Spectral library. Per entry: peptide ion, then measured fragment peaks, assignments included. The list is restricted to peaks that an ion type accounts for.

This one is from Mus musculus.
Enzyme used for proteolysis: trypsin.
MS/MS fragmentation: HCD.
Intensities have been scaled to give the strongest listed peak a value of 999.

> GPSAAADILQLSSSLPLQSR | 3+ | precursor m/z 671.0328
173.129	84	internal LS-CO
175.119	140	y1
199.180	115	internal IL-CO
201.123	106	internal LS
227.175	79	internal IL
242.149	88	internal LQ
295.141	46	b4-H2O
300.676	80	y5 2+
384.186	53	b5
390.210	74	y3
503.292	48	y4
552.242	59	b7-H2O
570.250	95	b7
583.322	82	y5-NH3
600.346	999	y5
665.323	89	b8-H2O
683.337	226	b8
713.438	139	y6
778.406	52	b9-H2O
796.426	115	b9
800.463	218	y7
887.498	231	y8
906.454	65	b10-H2O
924.475	223	b10
974.526	317	y9
1037.555	54	b11
1087.603	108	y10
Assignment confidence: firm

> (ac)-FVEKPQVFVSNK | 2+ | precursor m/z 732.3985
120.081	250	immonium F
129.102	385	y1-H2O
130.086	66	y1-NH3
147.113	133	y1
162.091	253	a1
219.149	209	internal VF-CO
226.118	113	internal PQ
240.134	286	internal EK-H2O
244.128	39	y2-NH3
247.144	131	internal VF
258.144	60	internal EK
261.158	445	y2
271.144	304	b2-H2O
289.154	168	b2
325.187	113	internal PQV
348.187	273	y3
418.197	103	b3
447.257	107	y4
459.754	63	y8 2+
472.255	116	internal PQVF
523.804	96	y9 2+
528.284	54	b4-H2O
571.325	103	internal PQVFV
594.323	151	y5
637.853	35	y11 2+
693.393	90	y6
723.392	427	prec-H2O 2+
821.443	39	y7
870.465	59	b7
901.477	62	y8-NH3
918.503	999	y8
1017.531	31	b8
1046.599	89	y9
1098.596	32	b9-H2O
1175.640	276	y10
Assignment confidence: good